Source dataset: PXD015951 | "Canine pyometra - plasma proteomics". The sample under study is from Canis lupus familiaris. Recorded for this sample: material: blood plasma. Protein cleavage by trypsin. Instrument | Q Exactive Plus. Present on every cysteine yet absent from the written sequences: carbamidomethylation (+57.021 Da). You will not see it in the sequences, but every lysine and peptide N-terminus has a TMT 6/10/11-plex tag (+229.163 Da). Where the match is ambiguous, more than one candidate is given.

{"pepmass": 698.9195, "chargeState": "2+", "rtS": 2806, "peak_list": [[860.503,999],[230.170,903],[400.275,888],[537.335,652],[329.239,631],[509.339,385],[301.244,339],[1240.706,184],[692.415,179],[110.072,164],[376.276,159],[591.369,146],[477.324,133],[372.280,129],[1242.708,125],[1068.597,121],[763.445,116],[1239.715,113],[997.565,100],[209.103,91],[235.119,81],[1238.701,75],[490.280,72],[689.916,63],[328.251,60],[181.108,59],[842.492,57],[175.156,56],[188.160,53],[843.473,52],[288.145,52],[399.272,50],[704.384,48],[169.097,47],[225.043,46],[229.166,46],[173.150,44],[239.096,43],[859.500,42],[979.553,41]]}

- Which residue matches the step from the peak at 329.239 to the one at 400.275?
  That is a gap of 71.036, so it matches alanine (A) (residue mass 71.037).

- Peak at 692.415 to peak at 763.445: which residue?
  Gap of 71.030 observed, consistent with residue mass 71.037 for alanine (A).

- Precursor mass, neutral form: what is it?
  1395.824 Da, calculated as (m/z − 1.00728) × 2.

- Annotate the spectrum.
  376.276 is y1; 477.324 is y2; 591.369 is y3; 692.415 is y4; 763.445 is y5; 860.503 is y6; 997.565 is y7; 1068.597 is y8; 329.239 is b1; 400.275 is b2; 537.335 is b3; 842.492 is y6-H2O; 843.473 is y6-NH3; 979.553 is y7-H2O; 490.280 is y7-H2O++; 301.244 is a1; 372.280 is a2; 509.339 is a3; 689.916 is precursor-H2O++; 169.097 is int(PA); 181.108 is int(AH-CO); 209.103 is int(AH); 235.119 is int(HP); 110.072 is H immonium; 230.170 is whole tag

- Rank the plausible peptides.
  VAHPATNTK, almost certain